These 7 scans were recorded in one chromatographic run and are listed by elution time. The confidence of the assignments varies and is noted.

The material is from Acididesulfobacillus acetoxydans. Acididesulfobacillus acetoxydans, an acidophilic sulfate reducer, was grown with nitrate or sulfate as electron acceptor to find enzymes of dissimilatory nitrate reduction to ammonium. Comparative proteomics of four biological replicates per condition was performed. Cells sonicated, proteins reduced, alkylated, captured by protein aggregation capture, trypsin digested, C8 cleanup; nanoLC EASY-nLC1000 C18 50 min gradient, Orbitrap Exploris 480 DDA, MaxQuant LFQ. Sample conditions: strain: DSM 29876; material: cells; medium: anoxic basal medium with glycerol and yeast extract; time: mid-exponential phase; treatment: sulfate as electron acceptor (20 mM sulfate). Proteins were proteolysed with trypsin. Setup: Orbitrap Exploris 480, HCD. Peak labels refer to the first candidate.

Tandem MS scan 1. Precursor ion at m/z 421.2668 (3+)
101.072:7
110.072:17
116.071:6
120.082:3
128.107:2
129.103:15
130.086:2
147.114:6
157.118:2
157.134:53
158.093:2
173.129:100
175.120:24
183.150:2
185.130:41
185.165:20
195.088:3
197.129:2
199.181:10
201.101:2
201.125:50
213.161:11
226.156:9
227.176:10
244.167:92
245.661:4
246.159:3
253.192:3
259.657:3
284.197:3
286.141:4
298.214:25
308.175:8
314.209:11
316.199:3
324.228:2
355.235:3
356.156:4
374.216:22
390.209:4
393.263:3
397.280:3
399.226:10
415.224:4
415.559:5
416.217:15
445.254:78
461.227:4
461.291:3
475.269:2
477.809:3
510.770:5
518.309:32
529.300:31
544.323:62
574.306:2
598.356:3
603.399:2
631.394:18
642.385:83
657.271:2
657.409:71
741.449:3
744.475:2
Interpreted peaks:
m/z 110.072: immonium H
m/z 129.103: y1-H2O
m/z 130.086: y1-NH3
m/z 147.114: y1
m/z 259.657: b5 2+
m/z 308.175: b3
m/z 316.199: b6 2+
m/z 461.291: y4
m/z 477.809: y9 2+
m/z 518.309: b5
m/z 603.399: a6
m/z 631.394: b6
m/z 744.475: b7
Sequence: LGHPILLGASRK
Posterior probability: 0.50
Runners-up: something else [0.50]
Precursor neutral mass: 1260.779 Da

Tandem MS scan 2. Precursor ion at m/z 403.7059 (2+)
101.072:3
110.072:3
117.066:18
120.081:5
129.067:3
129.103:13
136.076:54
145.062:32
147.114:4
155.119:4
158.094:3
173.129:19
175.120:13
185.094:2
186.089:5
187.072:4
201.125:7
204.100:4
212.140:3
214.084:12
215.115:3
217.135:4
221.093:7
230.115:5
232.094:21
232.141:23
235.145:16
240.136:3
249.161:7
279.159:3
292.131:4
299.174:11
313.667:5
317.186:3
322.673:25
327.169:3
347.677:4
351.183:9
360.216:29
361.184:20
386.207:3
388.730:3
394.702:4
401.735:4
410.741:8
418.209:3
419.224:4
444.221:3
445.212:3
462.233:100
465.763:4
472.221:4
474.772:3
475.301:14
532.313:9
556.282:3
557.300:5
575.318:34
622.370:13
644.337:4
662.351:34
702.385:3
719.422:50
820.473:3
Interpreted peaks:
m/z 117.066: a2
m/z 145.062: b2
m/z 158.094: y1-NH3
m/z 173.129: internal SL-CO
m/z 175.120: y1
m/z 187.072: internal EG
m/z 201.125: internal SL
m/z 204.100: a3
m/z 214.084: b3-H2O
m/z 215.115: y2-NH3
m/z 232.094: b3
m/z 232.141: y2
m/z 279.159: y5-H2O 2+
m/z 322.673: y6-H2O 2+
m/z 327.169: b4-H2O
m/z 351.183: y7-H2O 2+
m/z 361.184: y3
m/z 394.702: p-H2O 2+
m/z 444.221: y4-H2O
m/z 445.212: y4-NH3
m/z 462.233: y4
m/z 575.318: y5
m/z 644.337: y6-H2O
m/z 662.351: y6
Sequence: SGSLTEGR
Posterior probability: 0.99
Mass error: +5.3 ppm
Taxon: Acididesulfobacillus acetoxydans
Precursor neutral mass: 805.397 Da

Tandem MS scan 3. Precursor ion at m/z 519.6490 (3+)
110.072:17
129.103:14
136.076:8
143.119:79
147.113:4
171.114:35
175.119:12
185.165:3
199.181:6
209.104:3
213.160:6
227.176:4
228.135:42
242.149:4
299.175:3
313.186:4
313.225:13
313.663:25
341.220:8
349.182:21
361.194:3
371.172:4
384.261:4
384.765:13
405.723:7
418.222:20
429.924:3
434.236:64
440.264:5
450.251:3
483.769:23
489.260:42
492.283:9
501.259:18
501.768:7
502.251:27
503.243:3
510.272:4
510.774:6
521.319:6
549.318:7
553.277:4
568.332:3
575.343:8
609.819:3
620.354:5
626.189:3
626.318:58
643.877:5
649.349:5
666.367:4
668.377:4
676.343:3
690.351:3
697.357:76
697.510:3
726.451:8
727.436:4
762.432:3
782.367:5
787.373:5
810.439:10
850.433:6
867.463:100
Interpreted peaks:
m/z 110.072: immonium H
m/z 129.103: y1-H2O
m/z 143.119: a2
m/z 147.113: y1
m/z 171.114: b2
m/z 568.332: y4
m/z 575.343: y11 2+
m/z 643.877: y12 2+
m/z 649.349: b8
m/z 762.432: b9
Sequence: GIVHGAGGLLLQHRK as its M+1 isotope
Posterior probability: 0.70
Runners-up: something else [0.30]
Precursor neutral mass: 1555.925 Da (M+1 peak)

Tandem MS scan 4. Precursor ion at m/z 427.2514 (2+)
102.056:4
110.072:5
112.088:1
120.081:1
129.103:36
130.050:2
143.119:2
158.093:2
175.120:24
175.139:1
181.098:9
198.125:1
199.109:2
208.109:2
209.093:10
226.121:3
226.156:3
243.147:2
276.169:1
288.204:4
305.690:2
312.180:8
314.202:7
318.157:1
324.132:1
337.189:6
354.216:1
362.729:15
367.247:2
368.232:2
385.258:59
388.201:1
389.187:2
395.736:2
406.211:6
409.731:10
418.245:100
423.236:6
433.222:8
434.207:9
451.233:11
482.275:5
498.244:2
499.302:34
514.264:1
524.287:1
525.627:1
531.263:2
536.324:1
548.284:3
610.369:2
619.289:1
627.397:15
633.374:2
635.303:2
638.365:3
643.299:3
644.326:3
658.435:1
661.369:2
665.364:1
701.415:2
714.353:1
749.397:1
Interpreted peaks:
m/z 102.056: a1
m/z 112.088: immonium R-NH3
m/z 158.093: y1-NH3
m/z 175.120: y1
m/z 199.109: a2
m/z 209.093: b2-H2O
m/z 226.121: b4-H2O 2+
m/z 226.156: internal PK
m/z 243.147: internal KN
m/z 288.204: y2
m/z 305.690: y5-NH3 2+
m/z 314.202: y5 2+
m/z 337.189: b3-H2O
m/z 354.216: y6-NH3 2+
m/z 362.729: y6 2+
m/z 367.247: y3-H2O
m/z 368.232: y3-NH3
m/z 385.258: y3
m/z 418.245: p-H2O 2+
m/z 451.233: b4-H2O
m/z 482.275: y4-NH3
m/z 499.302: y4
m/z 548.284: b5-H2O
m/z 610.369: y5-NH3
m/z 627.397: y5
m/z 661.369: b6-H2O
Sequence: EPKNPLR
Posterior probability: 0.99
Mass error: +7.6 ppm
Taxon: Acididesulfobacillus acetoxydans
Precursor neutral mass: 852.488 Da

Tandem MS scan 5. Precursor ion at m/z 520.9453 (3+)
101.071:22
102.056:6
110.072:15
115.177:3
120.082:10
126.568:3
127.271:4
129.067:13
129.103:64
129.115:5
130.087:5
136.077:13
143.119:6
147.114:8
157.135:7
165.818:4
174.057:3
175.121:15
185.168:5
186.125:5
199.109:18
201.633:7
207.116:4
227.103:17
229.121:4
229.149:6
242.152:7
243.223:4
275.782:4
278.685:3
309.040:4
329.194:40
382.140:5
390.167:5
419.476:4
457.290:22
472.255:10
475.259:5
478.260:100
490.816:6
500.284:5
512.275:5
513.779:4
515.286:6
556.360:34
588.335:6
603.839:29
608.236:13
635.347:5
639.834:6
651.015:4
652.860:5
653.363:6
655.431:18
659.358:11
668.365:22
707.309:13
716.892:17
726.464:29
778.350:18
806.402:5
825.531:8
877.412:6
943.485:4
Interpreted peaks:
m/z 101.071: a2
m/z 102.056: immonium E
m/z 129.067: b2
m/z 129.115: immonium R
m/z 136.077: immonium Y
m/z 175.121: y1
m/z 229.149: y4 2+
m/z 278.685: y5 2+
m/z 329.194: y3
m/z 390.167: internal PEY
m/z 457.290: y4
m/z 478.260: y12 3+
m/z 556.360: y5
m/z 603.839: y10 2+
m/z 608.236: internal PEYW(+31.99)
m/z 655.431: y6
m/z 659.358: y11-H2O 2+
m/z 668.365: y11 2+
m/z 707.309: internal PEYW(+31.99)V
m/z 716.892: y12 2+
m/z 726.464: y7
m/z 778.350: internal PEYW(+31.99)VA
m/z 825.531: y8
Sequence: GAPEYW(+31.99)VAVVKPGR
Posterior probability: 0.90
Mass error: +2.8 ppm
Taxon: Acididesulfobacillus acetoxydans
Precursor neutral mass: 1559.814 Da

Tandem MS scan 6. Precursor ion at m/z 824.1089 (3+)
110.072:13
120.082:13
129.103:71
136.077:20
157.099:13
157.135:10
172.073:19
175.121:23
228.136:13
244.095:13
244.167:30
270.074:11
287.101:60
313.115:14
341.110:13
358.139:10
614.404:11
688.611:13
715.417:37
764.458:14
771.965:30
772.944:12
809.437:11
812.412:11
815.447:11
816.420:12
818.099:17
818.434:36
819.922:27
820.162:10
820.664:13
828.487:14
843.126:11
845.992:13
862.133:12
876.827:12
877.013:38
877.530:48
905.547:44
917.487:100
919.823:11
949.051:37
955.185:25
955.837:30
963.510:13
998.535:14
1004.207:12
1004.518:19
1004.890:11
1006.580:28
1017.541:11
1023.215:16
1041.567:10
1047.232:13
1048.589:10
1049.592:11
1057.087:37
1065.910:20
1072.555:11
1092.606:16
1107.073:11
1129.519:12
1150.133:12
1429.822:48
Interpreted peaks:
m/z 129.103: y1-H2O
m/z 172.073: b2
m/z 228.136: internal IGG
m/z 244.167: y2
m/z 270.074: b3-NH3
m/z 287.101: b3
m/z 341.110: b4-NH3
m/z 358.139: b4
m/z 614.404: y5
m/z 715.417: y13 2+
m/z 771.965: y14 2+
m/z 818.099: p-H2O 3+
m/z 818.434: p-NH3 3+
m/z 828.487: y15 2+
m/z 877.013: y16 2+
m/z 905.547: y17 2+
m/z 949.051: y18 2+
m/z 1006.580: y19 2+
m/z 1048.589: y20-NH3 2+
m/z 1057.087: y20 2+
m/z 1092.606: y21 2+
m/z 1150.133: y22 2+
m/z 1429.822: y13
Sequence: GNDATDSGPIIGGGSLW(+31.99)ILKNKPK
Posterior probability: 0.80
Runners-up: something else [0.20]
Precursor neutral mass: 2469.305 Da

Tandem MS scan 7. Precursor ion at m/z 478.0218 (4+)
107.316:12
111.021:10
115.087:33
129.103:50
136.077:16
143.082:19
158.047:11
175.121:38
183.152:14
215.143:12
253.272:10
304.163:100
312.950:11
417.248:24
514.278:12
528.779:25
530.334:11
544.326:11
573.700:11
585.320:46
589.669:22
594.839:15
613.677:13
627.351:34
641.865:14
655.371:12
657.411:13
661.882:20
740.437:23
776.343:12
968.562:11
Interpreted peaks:
m/z 115.087: a2
m/z 143.082: b2
m/z 175.121: y1
m/z 304.163: y2
m/z 417.248: y3
m/z 528.779: b10 2+
m/z 530.334: y4
m/z 585.320: b11 2+
m/z 589.669: y15 3+
m/z 627.351: y5
m/z 641.865: b12 2+
m/z 740.437: y6
Sequence: AAIRNESAKDLLN(-17.03)LLER
Posterior probability: 0.90
Mass error: +8.0 ppm
Taxon: Acididesulfobacillus acetoxydans
Precursor neutral mass: 1908.058 Da